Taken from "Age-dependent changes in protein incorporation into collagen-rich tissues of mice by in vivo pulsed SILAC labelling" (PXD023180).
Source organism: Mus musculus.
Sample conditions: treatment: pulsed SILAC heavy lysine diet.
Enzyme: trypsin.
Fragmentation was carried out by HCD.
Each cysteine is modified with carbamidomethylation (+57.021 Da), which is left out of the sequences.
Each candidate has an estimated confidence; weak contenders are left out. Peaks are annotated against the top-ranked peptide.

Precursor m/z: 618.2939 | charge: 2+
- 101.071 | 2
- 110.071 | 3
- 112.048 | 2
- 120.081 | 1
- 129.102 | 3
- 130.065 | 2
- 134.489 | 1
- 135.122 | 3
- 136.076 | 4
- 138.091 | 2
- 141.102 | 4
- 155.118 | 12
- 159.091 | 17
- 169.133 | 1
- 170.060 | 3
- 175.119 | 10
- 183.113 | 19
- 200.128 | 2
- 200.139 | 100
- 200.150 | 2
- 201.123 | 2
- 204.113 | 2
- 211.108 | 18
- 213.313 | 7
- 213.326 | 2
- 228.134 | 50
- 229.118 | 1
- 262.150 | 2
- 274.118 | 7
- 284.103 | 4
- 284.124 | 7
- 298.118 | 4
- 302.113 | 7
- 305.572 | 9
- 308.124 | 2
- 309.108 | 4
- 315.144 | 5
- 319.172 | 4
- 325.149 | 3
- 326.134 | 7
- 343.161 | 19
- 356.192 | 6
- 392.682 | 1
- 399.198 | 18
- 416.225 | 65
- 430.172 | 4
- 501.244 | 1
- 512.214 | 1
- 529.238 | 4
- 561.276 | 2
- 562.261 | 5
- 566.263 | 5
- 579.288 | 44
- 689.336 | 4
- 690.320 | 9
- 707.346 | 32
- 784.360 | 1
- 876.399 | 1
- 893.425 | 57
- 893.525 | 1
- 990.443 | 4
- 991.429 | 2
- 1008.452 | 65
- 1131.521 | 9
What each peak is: 200.14 [a2]; 1008.45 [y8]; 416.23 [y4]; 893.43 [y7]; 228.13 [b2]; 579.29 [y5]; 707.35 [y6]; 343.16 [b3]; 399.20 [y4-NH3]; 211.11 [b2-NH3]; 159.09 [imm. W]; 175.12 [y1]; 690.32 [y6-NH3]; 274.12 [int(DW-CO)]; 326.13 [b3-NH3]; 302.11 [int(DW)]; 315.14 [int(WQ)]; 562.26 [y5-NH3]; 529.24 [b4]; 689.34 [y6-H2O]; 430.17 [int(DWQ)]; 990.44 [y8-H2O]; 319.17 [y3]; 136.08 [imm. Y]; 325.15 [b3-H2O]; 101.07 [imm. Q]; 201.12 [int(LD-CO)]; 991.43 [y8-NH3]; 262.15 [y2]; 561.28 [y9^2]; 229.12 [int(LD)]; 876.40 [y7-NH3]; 501.24 [a4]; 512.21 [b4-NH3]
Peptide candidates:
1. NLDWQYPGSR | 99%
Mods: none
Elemental formula: C55H78N16O17
Theoretical neutral mass: 1234.5731 Da
Cleavages seen: 9 of 9
Observed mass: 1234.573 Da
Termini: one end was not made by the enzyme